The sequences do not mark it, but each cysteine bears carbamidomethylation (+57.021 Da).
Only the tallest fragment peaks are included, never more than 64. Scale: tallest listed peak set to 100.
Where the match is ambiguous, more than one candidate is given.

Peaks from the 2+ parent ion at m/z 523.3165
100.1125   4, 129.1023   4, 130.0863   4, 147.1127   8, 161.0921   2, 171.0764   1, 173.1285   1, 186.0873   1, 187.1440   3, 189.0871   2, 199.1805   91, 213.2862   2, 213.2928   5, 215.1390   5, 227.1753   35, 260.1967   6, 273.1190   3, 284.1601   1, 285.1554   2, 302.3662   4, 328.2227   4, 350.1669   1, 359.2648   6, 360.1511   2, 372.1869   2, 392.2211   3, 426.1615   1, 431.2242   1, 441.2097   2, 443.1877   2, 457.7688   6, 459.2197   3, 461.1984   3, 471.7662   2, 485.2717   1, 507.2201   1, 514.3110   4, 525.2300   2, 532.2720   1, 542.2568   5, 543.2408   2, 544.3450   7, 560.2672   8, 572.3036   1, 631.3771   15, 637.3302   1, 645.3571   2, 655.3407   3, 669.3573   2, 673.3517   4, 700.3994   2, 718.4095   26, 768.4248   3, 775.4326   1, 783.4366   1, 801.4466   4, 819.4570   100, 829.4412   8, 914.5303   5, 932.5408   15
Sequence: ILTSSGQVIK
Certainty: near certain
Error: +0.5 ppm
Matched intensity: 83%
Bond coverage: 8 of 9
Measured neutral mass: 1044.618 Da
Peaks accounted for: y1-H2O at 129.1023, y1-NH3 at 130.0863, y1 at 147.1127, internal-TS-CO at 161.0921, internal-TS-H2O at 171.0764, internal-GQ at 186.0873, internal-LT-CO at 187.1440, internal-TS at 189.0871, a2 at 199.1805, internal-LT at 215.1390, b2 at 227.1753, y2 at 260.1967, internal-SGQ at 273.1190, internal-GQV at 285.1554, b3 at 328.2227, y3 at 359.2648, internal-SSGQ at 360.1511, internal-SGQV at 372.1869, y9-H2O++ at 457.7688, p-H2O++ at 514.3110, y5 at 544.3450, y6 at 631.3771, b7-H2O at 669.3573, y7-H2O at 700.3994, y7 at 718.4095, b8-H2O at 768.4248, y8-H2O at 801.4466, y8 at 819.4570, y9-H2O at 914.5303, y9 at 932.5408

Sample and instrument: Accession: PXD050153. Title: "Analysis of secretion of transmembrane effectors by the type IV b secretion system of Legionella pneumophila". The sample was sourced from Legionella pneumophila. The proteins had been digested by trypsin. Precursors were fragmented using HCD; instrument: Q Exactive.